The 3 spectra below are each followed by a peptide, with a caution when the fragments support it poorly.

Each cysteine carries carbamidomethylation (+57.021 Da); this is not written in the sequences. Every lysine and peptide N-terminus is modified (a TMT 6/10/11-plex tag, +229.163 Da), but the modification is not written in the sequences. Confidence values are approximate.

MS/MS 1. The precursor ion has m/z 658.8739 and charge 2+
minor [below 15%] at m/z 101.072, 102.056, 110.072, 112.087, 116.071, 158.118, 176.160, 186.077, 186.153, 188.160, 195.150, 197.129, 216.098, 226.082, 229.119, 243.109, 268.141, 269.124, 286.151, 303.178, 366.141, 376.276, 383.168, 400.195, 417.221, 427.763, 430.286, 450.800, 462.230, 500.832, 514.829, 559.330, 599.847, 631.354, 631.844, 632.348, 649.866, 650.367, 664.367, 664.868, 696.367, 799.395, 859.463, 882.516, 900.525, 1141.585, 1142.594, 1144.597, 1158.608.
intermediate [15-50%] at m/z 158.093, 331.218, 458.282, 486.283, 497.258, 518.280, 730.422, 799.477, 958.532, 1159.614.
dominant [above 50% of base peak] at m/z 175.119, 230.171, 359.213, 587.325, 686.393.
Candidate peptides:
1. Q[Deamidated]VEVLTNQR 0.99
Theoretical neutral mass: 1315.7299 Da
Precursor mass error: +2.6 ppm
Observed mass: 1315.733 Da
Assignments:
mz,ion
101.072,imm Q
102.056,imm E
112.087,imm R-NH3
158.093,y1-NH3
175.119,y1
216.098,int. TN
229.119,int. VE
230.171,tag ion
243.109,int. NQ
286.151,y2-NH3
303.178,y2
331.218,a1
359.213,b1
400.195,y3-NH3
417.221,y3
430.286,a2
458.282,b2
559.330,a3
587.325,b3
631.354,y5
649.866,p-H2O^2
686.393,b4
730.422,y6
799.477,b5
859.463,y7
882.516,b6-H2O
900.525,b6
958.532,y8

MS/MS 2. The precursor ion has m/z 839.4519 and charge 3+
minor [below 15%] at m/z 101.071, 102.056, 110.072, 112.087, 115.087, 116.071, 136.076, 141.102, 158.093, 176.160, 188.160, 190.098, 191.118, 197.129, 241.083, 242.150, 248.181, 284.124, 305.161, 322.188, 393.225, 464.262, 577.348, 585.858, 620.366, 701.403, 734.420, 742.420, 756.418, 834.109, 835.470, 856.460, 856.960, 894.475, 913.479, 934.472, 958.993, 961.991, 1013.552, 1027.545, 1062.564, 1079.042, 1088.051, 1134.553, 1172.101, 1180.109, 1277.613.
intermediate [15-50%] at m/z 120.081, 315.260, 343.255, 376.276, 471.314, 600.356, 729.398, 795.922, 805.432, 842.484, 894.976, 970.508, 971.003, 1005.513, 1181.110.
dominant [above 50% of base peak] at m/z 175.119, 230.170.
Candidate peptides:
1. LQEEIQLRE[Methyl]EAENNLAAFR 0.80
2. LQEEIQLREE[Methyl]AENNLAAFR 0.10
Localization is not certain.
Observed mass: 2515.334 Da
Assignments (top candidate):
mz,ion
101.071,imm Q
102.056,imm E
112.087,imm R-NH3
120.081,imm F
158.093,y1-NH3
175.119,y1
230.170,tag ion
242.150,int. IQ
305.161,y2-NH3
315.260,a1
322.188,y2
343.255,b1
393.225,y3
464.262,y4
471.314,b2
577.348,y5
600.356,b3
620.366,b8^2
701.403,a4
729.398,b4
756.418,b10^2
805.432,y7
842.484,b5
856.460,b12^2
856.960,b12^2 isotope
894.475,y15^2
894.976,y15^2 isotope
913.479,b13^2
934.472,y8
958.993,y16^2
961.991,b14-NH3^2
970.508,b14^2
971.003,b14^2 isotope
1005.513,y9
1062.564,b16^2
1079.042,y18-NH3^2
1134.553,y10
1277.613,y11

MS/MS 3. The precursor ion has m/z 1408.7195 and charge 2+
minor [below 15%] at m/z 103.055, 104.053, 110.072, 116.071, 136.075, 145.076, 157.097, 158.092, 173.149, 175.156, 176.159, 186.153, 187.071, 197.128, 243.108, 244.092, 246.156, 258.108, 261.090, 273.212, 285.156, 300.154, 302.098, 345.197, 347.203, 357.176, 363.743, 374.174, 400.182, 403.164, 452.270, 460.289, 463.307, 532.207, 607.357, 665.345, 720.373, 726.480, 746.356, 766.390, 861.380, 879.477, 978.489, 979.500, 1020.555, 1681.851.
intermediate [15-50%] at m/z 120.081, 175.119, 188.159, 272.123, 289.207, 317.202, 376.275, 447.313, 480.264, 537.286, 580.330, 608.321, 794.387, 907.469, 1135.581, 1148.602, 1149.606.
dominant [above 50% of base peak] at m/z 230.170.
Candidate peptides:
1. SYGAGELLDFSLADAVNQEFLATR 0.99
Theoretical neutral mass: 2815.4231 Da
Precursor mass error: +0.5 ppm
Observed mass: 2815.424 Da
Termini: one end was not made by the enzyme
Assignments:
mz,ion
120.081,imm F
136.075,imm Y
158.092,y1-NH3
175.119,y1
187.071,int. GE
230.170,tag ion
243.108,int. NQ
258.108,int. QE
285.156,int. AVN
289.207,a1
300.154,int. GEL
317.202,b1
347.203,y3
357.176,int. ADAV
400.182,int. DAVN
452.270,a2
460.289,y4
480.264,b2
537.286,b3
580.330,a4
607.357,y5
608.321,b4
665.345,b5
766.390,a6
794.387,b6
879.477,a7
907.469,b7
1020.555,b8
1135.581,b9
1148.602,y10
1149.606,y10 isotope
1681.851,y15

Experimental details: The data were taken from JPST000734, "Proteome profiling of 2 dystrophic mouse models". The origin of the sample is Mus musculus. Protein cleavage by trypsin. Tandem mass spectra were obtained on Q Exactive by means of HCD fragmentation.